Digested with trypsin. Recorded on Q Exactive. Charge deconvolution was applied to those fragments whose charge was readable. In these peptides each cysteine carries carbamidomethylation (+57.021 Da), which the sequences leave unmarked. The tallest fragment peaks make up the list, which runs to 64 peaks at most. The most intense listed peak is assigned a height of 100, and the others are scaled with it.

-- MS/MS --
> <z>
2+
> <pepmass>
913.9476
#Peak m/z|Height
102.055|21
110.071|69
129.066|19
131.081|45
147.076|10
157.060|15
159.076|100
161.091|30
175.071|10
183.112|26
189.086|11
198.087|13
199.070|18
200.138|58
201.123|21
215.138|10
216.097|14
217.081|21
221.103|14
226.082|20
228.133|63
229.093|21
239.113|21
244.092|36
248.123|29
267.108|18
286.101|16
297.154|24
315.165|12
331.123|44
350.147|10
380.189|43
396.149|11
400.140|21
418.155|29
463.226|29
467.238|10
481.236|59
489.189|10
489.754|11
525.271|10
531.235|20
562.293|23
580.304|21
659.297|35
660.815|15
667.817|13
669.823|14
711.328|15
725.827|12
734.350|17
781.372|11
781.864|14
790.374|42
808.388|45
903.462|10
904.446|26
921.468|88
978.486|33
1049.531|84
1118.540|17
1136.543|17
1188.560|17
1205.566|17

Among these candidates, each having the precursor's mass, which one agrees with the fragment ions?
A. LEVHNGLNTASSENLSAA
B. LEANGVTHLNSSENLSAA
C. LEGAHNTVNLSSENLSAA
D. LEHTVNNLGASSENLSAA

Choice D, LEHTVNNLGASSENLSAA.

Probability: 99%
Annotated peaks: 161.091 [y2], 248.123 [y3], 380.189 [b3], 481.236 [b4], 580.304 [b5], 808.388 [b7], 921.468 [b8], 978.486 [b9], 489.754 [b9 2+], 1049.531 [b10], 525.271 [b10 2+], 1136.543 [b11], 790.374 [b15 2+], 463.226 [b4-H2O], 562.293 [b5-H2O], 903.462 [b8-H2O], 904.446 [b8-NH3], 1118.540 [b11-H2O], 1205.566 [b12-H2O], 667.817 [b13-H2O 2+], 781.372 [b15-H2O 2+], 781.864 [b15-NH3 2+], 215.138 [a2], 129.066 [int GA], 131.081 [int AS-CO], 147.076 [int SS-CO], 157.060 [int SS-H2O], 159.076 [int AS], 175.071 [int SS], 183.112 [int TV-H2O], 189.086 [int SE-CO], 198.087 [int GAS-H2O], 199.070 [int SE-H2O], 200.138 [int NL-CO], 201.123 [int TV], 216.097 [int GAS], 217.081 [int SE], 221.103 [int HT-H2O], 226.082 [int EN-H2O], 228.133 [int NL], 229.093 [int NN], 239.113 [int HT], 244.092 [int EN], 267.108 [int EH], 297.154 [int TVN-H2O], 315.165 [int TVN], 331.123 [int SEN], 418.155 [int SSEN], 102.055 [imm. E], 110.071 [imm. H]